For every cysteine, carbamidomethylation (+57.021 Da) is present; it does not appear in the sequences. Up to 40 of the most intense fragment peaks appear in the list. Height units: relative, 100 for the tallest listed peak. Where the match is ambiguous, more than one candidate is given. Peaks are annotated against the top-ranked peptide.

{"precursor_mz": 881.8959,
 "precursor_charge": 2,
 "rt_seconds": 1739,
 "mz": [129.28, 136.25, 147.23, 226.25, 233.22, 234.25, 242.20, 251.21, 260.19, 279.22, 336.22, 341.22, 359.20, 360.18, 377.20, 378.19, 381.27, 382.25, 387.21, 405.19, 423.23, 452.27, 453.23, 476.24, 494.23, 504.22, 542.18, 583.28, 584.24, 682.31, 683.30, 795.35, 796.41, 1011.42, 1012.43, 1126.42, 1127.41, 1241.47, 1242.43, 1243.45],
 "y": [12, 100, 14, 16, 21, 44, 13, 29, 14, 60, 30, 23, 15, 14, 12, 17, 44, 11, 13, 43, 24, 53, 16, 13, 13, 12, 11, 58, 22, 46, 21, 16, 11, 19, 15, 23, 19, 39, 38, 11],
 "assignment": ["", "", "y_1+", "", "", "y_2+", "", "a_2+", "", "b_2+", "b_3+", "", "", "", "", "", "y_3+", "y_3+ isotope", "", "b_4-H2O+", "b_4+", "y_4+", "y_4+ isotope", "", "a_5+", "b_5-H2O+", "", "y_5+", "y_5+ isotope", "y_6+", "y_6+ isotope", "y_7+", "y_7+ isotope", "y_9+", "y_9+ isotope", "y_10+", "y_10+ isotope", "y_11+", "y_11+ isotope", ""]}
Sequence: YDGSVDDESIVMAFSK
Posterior probability: 99%
Modified residues: none | Molecular formula: C76H115N17O29S | Cleavages seen: 13 of 15 | Protein match: DNA topoisomerase 2 (Top2, P15348) | Taxon: Drosophila melanogaster | Measured neutral mass: 1761.777 Da | Stretches of unproven order: Y1-D2, E8-S9

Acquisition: Species listed for the study: Drosophila melanogaster and Homo sapiens. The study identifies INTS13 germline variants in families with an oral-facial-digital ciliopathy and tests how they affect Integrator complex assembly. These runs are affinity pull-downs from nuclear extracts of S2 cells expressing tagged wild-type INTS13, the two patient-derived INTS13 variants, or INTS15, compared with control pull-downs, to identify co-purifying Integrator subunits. Peptides were generated by digestion with trypsin. The instrument was Orbitrap Fusion. MS2 resolution: low (0.5 m/z tolerance).